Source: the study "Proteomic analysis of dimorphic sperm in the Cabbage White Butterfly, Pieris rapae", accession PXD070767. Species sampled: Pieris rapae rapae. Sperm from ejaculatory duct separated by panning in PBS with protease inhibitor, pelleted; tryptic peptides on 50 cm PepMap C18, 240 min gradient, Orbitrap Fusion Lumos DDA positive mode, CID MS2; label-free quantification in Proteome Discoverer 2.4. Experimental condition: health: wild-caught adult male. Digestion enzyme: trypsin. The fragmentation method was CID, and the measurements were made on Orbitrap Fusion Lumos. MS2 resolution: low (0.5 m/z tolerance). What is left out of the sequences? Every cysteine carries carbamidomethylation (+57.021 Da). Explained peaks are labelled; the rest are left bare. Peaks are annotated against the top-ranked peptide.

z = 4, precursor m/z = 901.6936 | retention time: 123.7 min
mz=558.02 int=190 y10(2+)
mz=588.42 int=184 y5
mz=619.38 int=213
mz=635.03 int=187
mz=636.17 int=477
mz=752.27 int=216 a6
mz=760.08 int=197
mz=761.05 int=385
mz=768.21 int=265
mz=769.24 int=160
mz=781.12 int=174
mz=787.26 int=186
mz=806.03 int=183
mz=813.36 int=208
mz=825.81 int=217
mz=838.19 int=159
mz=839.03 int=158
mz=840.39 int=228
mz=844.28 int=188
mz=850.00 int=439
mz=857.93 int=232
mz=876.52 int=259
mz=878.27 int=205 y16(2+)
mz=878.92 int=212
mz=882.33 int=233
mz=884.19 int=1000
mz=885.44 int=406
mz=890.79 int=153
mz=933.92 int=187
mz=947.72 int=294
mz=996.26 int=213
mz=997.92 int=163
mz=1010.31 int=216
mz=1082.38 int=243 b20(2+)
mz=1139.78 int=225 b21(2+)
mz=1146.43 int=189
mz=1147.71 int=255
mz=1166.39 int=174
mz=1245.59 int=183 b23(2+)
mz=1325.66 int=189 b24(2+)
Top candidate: YLCDMPANVM[+15.9949]TPAGLAQEALDVLCPLGVQVSVR
Est. probability: 0.35
Alternative assignments: YLCDM[+15.9949]PANVMTPAGLAQEALDVLCPLGVQVSVR - 0.20
The peaks do not settle the modification site.
Precursor neutral mass: 3602.745 Da